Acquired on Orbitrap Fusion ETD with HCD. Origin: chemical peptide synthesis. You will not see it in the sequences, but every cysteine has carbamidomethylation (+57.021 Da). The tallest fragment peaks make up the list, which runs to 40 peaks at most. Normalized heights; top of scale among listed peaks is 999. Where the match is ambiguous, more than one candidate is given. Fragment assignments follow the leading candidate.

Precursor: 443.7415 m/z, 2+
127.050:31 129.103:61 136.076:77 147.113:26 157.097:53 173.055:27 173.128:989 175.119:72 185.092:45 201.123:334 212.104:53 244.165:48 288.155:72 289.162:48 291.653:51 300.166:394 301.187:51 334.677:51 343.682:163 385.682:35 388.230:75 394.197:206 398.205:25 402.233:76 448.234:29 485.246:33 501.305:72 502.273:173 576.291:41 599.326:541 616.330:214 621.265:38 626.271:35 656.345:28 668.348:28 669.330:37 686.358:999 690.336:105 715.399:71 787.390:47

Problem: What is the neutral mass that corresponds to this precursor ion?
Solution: Take the m/z, subtract 1.00728, multiply what remains by 2, and you get 885.468 Da.

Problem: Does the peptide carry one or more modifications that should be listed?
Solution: No, nothing to report.

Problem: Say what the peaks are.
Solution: 686.36 y6; 173.13 a2; 599.33 y5; 300.17 y5++; 201.12 b2; 502.27 y4; 343.68 y6++; 388.23 y3; 288.16 b3; 175.12 y1; 212.10 int. PN; 157.10 int. SP-CO; 334.68 y6-H2O++; 291.65 y5-NH3++; 289.16 y2; 185.09 int. SP; 669.33 y6-NH3; 485.25 y4-NH3; 668.35 y6-H2O; 398.21 int. SPNV

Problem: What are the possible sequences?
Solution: ISSPNVNR
Est. probability: 99%

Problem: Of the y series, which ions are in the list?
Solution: y1, y2, y3, y4, y5 and y6.

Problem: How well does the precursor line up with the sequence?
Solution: Theoretical m/z 443.7407; mass error +1.8 ppm.

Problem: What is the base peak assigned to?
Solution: At m/z 686.358: y6, corresponding to the last 6 residues (SPNVNR), charge 1+.

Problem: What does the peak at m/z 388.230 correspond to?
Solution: The peak at m/z 388.230 belongs to y3, i.e. the last 3 residues (VNR), charge 1+.